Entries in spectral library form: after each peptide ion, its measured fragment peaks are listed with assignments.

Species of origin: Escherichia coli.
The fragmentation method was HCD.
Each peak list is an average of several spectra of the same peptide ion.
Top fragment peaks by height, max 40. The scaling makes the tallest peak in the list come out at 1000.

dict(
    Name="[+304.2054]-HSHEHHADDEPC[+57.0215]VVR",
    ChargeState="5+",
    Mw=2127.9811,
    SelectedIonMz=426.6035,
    peaks=[(102.056,157,"E immonium"),(110.072,867,"H immonium"),(139.087,98),(141.094,82),(141.103,114),(143.102,103),(145.100,177),(147.109,176),(149.117,107),(153.109,611),(157.098,100),(158.082,207),(160.088,210),(161.111,83),(162.096,171),(163.099,569),(163.112,158),(165.118,248),(166.102,1000),(175.120,462,"y1"),(201.184,404),(203.184,92),(205.191,108),(219.195,345),(221.195,142),(223.202,117),(274.189,234,"y2"),(305.210,206,"whole tag"),(323.222,426),(338.232,91),(373.258,254,"y3"),(412.776,103),(420.239,221),(428.244,140),(442.273,95,"b1"),(451.315,153),(451.539,128),(457.544,233,"b9^3"),(466.737,82,"b5^2"),(533.290,139,"y4")]
)
Confidence: 99%

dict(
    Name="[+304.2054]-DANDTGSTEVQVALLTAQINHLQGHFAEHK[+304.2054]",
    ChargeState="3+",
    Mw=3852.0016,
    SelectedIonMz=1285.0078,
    peaks=[(101.072,172,"Q immonium"),(110.072,300,"H immonium"),(143.101,181),(145.101,197),(147.110,170),(201.185,519),(203.185,137),(205.192,162),(219.195,389),(228.136,203,"int VQ"),(305.212,192,"whole tag"),(420.240,1000,"b1"),(451.319,658,"y1"),(491.278,230,"b2"),(588.378,485,"y2"),(589.269,334),(598.278,187),(605.320,212,"b3"),(647.811,292),(711.840,159),(720.349,685,"b4"),(754.410,146,"y10^2"),(761.375,402),(788.468,190,"y4"),(796.895,230),(821.398,167,"b5"),(935.536,207,"y5"),(965.451,187,"b7"),(1072.591,165,"y6"),(1129.614,288,"y7"),(1195.542,443,"b9"),(1240.646,162,"y8-NH3"),(1257.670,176,"y8"),(1279.330,177,"prec-NH3^3"),(1294.616,339,"b10"),(1370.761,192,"y9"),(1422.673,245,"b11"),(1521.739,183,"b12"),(1592.787,165,"b13"),(1621.872,179,"y11")]
)
Confidence: 99%